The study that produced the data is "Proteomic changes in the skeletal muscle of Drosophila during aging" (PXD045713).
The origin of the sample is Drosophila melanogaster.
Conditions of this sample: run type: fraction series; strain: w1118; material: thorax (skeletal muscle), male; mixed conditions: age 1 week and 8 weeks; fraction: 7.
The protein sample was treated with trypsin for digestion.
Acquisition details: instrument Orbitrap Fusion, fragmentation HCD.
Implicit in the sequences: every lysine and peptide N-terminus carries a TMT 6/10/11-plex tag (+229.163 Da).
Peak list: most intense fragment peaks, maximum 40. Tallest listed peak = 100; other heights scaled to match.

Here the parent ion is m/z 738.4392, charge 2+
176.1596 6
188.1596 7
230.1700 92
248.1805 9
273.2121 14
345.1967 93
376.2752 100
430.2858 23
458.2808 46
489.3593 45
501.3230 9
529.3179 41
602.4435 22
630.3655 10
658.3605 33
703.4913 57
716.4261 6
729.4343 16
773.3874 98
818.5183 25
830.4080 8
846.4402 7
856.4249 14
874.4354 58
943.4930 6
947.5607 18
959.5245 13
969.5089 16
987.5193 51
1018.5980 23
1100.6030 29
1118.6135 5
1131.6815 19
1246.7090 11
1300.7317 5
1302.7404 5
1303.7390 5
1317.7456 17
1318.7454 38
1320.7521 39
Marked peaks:
376.2752: y1 +K
489.3593: y2 +I
602.4435: y3 +L
703.4913: y4 +T
818.5183: y5 +D
947.5607: y6 +E
1018.5980: y7 +A
1131.6815: y8 +L
345.1967: b1 +D
458.2808: b2 +L
529.3179: b3 +A
658.3605: b4 +E
773.3874: b5 +D
874.4354: b6 +T
987.5193: b7 +L
1100.6030: b8 +I
856.4249: b6-H2O
969.5089: b7-H2O
430.2858: a2
501.3230: a3
630.3655: a4
846.4402: a6
959.5245: a7
729.4343: precursor-H2O++
230.1700: whole tag
Plausible peptides:
1. DLAEDTLIK (prob. 99%)
PTMs: only the fixed ones
Monoisotopic mass: 1474.8649 Da
Intensity explained: 84%
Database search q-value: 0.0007
Organism: Drosophila melanogaster